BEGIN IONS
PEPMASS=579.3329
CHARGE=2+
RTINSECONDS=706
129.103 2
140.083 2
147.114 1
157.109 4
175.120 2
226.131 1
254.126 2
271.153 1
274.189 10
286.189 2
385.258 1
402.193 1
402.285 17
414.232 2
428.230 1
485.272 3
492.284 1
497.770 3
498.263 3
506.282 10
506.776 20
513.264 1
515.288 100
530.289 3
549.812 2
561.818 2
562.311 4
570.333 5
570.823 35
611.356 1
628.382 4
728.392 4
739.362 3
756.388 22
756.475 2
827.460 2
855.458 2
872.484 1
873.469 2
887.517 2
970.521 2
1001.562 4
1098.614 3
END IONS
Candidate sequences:
1. RNMKPEVRK - very strong, 99%
Modified residues: none
Cleavages seen: 7 of 8
Protein match: Large ribosomal subunit protein eL24 (LOC113500785, A0A7E5WBC6)
Observed mass: 1156.651 Da
Peak assignments: y1-H2O at 129.10; y1 at 147.11; b2-NH3 at 254.13; b2 at 271.15; y2-NH3 at 286.19; y3-NH3 at 385.26; b3 at 402.19; y3 at 402.29; b7++ at 428.23; y8-H2O++ at 492.28; b8-NH3++ at 497.77; b8++ at 506.28; b4-NH3 at 513.26; b4 at 530.29; prec-H2O++ at 570.33; prec-NH3++ at 570.82; y5-NH3 at 611.36; y5 at 628.38; a6 at 728.39; b6-NH3 at 739.36; b6 at 756.39; y6 at 756.48; a7 at 827.46; b7 at 855.46; y7 at 887.52; y8 at 1001.56

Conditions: Source species: Trichoplusia ni. Sample conditions: strain: High Five cells; material: purified recombinant human UBR4/KCMF1/CALM1 complex with copurified insect proteins; extract: HisTrap affinity and size-exclusion purification. Protease: trypsin. The peptide ions were fragmented by HCD; the mass spectrometer was Orbitrap Exploris 480.